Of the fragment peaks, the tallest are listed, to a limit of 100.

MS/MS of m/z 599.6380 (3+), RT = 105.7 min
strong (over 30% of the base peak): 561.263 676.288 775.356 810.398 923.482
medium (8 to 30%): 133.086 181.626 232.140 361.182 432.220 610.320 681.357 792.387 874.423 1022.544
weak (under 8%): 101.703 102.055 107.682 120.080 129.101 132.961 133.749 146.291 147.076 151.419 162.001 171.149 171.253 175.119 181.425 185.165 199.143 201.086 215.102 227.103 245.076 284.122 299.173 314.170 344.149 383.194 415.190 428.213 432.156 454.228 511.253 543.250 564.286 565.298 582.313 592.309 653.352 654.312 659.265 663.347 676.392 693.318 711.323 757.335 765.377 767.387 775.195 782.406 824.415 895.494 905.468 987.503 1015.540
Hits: {"VGPEGGLAELVVDEAEGR": 0.99}
Formula: C76H125N21O29
Calculated mass: 1795.8952 Da
Backbone bonds with an ion: 12 of 17
Order not fixed by the main ion series: V1-E4, G5-L7
Matched peaks:
775.356 → y7
676.288 → y6
810.398 → b9
561.263 → y5
923.482 → b10
874.423 → y8
432.220 → y4
232.140 → y2
681.357 → b8
1022.544 → b11
610.320 → b7
361.182 → y3
792.387 → b9-H2O
245.076 → int(DE)
905.468 → b10-H2O
215.102 → int(VD)
987.503 → y9
314.170 → int(LAE)
102.055 → E immonium
284.122 → int(GPE)
175.119 → y1
171.149 → int(VV-CO)
543.250 → y5-H2O
201.086 → int(AE)
454.228 → int(PEGGL)
383.194 → b4
663.347 → b8-H2O
782.406 → a9
659.265 → y6-NH3
592.309 → b7-H2O
415.190 → y4-NH3
299.173 → int(GGLA)
227.103 → int(PE)
199.143 → int(VV)
129.101 → a2

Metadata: Species sampled: Arabidopsis thaliana. For digestion, trypsin was used. Fragmentation was carried out by HCD, with Orbitrap Fusion as the instrument.